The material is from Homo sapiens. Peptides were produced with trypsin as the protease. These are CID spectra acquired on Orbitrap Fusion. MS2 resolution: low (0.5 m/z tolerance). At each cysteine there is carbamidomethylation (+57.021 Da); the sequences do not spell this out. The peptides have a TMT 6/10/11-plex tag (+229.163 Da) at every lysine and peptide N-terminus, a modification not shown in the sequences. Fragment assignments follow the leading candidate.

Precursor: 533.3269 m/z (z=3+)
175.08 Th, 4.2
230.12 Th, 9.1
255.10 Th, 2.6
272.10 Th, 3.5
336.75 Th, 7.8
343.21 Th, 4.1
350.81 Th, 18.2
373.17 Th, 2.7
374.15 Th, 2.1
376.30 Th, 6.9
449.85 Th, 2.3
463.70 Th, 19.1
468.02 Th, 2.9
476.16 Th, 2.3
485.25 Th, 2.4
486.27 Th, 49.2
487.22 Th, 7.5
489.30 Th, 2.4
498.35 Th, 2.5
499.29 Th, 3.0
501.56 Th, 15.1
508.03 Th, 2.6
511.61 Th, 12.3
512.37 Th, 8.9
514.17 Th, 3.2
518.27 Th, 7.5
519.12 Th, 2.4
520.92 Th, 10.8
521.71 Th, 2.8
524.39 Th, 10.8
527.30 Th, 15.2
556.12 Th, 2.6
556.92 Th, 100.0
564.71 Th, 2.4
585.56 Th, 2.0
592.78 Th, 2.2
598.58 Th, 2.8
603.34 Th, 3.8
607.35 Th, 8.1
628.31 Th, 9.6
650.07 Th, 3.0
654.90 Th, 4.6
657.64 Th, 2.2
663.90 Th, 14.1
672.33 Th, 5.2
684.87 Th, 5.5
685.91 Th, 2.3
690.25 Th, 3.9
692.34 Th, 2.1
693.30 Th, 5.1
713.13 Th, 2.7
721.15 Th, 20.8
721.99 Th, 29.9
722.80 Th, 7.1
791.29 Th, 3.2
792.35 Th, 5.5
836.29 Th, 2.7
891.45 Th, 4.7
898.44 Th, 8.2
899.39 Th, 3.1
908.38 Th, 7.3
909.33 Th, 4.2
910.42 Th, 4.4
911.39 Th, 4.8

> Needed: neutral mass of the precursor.
1596.959 Da, i.e. (m/z − 1.00728) × 3.

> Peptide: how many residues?
The peptide has 10 residues.

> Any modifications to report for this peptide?
Modifications to report: none.

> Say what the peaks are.
556.92: b6(2+), 486.27: y4, 463.70: b4(2+), 350.81: b2(2+), 527.30: parent-18(3+), 663.90: b8(2+), 628.31: y9(2+), 898.44: y8, 607.35: b7(2+), 336.75: y6(2+), 487.22: y4+i, 672.33: y6, 175.08: y1, 343.21: b1, 272.10: y2, 899.39: y8+i, 449.85: y8(2+)

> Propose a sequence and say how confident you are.
LKPEADTLPR
Estimated probability: 99%